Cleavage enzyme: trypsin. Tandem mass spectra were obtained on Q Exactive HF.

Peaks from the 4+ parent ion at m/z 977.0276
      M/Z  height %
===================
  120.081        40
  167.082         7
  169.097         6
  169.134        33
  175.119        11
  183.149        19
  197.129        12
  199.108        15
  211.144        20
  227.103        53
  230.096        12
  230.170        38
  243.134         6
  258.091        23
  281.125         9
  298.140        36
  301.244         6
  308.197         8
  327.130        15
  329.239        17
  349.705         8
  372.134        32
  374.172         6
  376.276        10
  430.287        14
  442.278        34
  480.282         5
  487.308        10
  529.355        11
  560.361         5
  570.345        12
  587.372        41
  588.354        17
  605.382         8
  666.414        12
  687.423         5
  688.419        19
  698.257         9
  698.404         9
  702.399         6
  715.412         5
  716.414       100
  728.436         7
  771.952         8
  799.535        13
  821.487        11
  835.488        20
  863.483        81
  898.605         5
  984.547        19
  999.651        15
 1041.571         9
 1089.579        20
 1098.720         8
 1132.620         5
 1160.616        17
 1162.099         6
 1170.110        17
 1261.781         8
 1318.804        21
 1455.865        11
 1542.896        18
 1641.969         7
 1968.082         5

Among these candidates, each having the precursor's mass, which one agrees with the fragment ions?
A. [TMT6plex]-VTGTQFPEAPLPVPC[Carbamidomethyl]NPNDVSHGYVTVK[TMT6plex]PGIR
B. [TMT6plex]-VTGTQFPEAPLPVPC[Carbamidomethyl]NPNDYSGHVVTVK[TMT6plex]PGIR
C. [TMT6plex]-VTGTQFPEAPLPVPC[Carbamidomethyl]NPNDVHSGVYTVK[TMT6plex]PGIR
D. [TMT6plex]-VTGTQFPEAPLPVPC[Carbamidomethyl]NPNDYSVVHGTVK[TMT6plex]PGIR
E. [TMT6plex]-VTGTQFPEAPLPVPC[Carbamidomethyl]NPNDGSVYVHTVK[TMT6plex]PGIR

A ([TMT6plex]-VTGTQFPEAPLPVPC[Carbamidomethyl]NPNDVSHGYVTVK[TMT6plex]PGIR). The matched b and y ions number 26 for A, 20 for B, 23 for C, 19 for D and 19 for E.

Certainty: very strong
Peak identities:
immonium F	120.081
int AP	169.097
int PV-CO	169.134
y1+	175.119
int PL-CO	183.149
int PV	197.129
int PE-CO	199.108
int PL	211.144
int PE	227.103
int PC[Carbamidomethyl]-CO	230.096
intact tag	230.170
int PC[Carbamidomethyl]	258.091
int PEA	298.140
a1+	301.244
int PLP	308.197
int PND	327.130
b1+	329.239
int PC[Carbamidomethyl]N	372.134
int FPE	374.172
b2+	430.287
y4+	442.278
b3+	487.308
a4+	560.361
b4-H2O+	570.345
b4+	588.354
a5+	688.419
int PC[Carbamidomethyl]NPND	698.257
b5-H2O+	698.404
b5+	716.414
y11++	728.436
y12++	771.952
y5+	799.535
y13++	821.487
a6+	835.488
b6+	863.483
y6+	898.605
y16++	984.547
y7+	999.651
y17++	1041.571
b8+	1089.579
y8+	1098.720
a9+	1132.620
b9+	1160.616
y19++	1170.110
y9+	1261.781
y10+	1318.804
y11+	1455.865
y12+	1542.896
y13+	1641.969
y16+	1968.082